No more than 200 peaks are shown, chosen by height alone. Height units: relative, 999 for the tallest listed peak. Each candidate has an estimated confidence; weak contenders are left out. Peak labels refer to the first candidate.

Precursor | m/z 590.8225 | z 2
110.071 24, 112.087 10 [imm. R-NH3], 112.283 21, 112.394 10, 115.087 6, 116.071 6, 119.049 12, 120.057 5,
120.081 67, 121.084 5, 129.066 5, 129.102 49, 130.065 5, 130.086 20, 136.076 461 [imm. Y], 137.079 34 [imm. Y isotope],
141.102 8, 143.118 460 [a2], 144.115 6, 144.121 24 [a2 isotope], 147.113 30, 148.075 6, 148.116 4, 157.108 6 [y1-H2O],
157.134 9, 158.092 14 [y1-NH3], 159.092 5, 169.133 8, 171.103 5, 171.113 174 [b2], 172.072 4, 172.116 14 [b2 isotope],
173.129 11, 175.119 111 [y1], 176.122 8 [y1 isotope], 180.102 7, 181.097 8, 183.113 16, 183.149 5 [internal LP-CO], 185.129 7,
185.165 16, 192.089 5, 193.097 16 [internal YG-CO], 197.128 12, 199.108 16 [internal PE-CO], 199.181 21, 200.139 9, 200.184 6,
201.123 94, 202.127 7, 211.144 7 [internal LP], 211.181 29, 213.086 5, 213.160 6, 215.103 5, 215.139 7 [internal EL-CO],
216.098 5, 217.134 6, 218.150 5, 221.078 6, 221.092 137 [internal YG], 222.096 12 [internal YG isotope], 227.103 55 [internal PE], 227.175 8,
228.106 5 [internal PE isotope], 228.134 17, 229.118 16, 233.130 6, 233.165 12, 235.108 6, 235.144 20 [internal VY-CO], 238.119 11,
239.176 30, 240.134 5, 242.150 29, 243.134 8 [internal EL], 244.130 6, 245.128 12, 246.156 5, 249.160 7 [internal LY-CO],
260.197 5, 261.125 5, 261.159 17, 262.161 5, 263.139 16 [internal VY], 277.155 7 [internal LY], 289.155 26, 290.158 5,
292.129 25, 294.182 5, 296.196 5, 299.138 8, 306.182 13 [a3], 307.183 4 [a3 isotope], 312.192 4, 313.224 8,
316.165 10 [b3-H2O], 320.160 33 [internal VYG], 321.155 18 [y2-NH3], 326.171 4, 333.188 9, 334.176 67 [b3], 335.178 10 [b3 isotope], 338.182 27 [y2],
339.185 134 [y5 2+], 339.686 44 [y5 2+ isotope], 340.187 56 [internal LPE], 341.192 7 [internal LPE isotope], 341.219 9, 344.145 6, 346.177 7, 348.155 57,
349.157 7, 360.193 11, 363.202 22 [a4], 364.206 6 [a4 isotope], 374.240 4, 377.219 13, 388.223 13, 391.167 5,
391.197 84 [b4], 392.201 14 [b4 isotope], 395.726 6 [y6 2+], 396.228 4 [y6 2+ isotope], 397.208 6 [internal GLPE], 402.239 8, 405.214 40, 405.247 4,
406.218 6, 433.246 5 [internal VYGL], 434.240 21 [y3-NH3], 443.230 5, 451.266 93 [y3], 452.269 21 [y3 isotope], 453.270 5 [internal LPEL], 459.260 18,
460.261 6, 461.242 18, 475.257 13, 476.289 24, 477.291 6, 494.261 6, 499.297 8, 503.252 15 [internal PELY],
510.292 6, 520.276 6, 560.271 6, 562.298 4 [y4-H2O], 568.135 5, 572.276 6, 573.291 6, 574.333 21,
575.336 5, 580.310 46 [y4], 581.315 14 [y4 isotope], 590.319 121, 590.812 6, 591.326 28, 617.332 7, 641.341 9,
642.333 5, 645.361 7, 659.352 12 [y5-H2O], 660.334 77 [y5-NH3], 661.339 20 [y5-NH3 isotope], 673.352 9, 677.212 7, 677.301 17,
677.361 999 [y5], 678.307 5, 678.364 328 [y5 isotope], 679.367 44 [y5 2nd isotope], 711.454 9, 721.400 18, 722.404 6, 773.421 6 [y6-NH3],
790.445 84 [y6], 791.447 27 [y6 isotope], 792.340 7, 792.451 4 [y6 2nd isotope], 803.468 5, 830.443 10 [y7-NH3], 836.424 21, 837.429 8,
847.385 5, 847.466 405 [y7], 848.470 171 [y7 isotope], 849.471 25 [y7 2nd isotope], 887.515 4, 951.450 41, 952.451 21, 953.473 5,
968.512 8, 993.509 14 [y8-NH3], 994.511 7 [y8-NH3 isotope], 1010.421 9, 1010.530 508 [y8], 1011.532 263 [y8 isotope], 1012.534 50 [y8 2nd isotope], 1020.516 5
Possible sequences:
  AVYGLPELYR, probability 99%
Chemical formula: C56H85N13O15; Theoretical neutral mass: 1179.6288 Da; Error: +1.4 ppm; Matched intensity: 77%; Bond coverage: 8 of 9; Protein's organism: Dehalobacter restrictus; Precursor neutral mass: 1179.630 Da; Residues the ladder does not order: A1-V2

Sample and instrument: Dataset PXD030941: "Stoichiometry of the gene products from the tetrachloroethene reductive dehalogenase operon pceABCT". The sample comes from Dehalobacter restrictus. Digestion was done with trypsin. Fragmentation was carried out by HCD, with Orbitrap Exploris 480 as the instrument.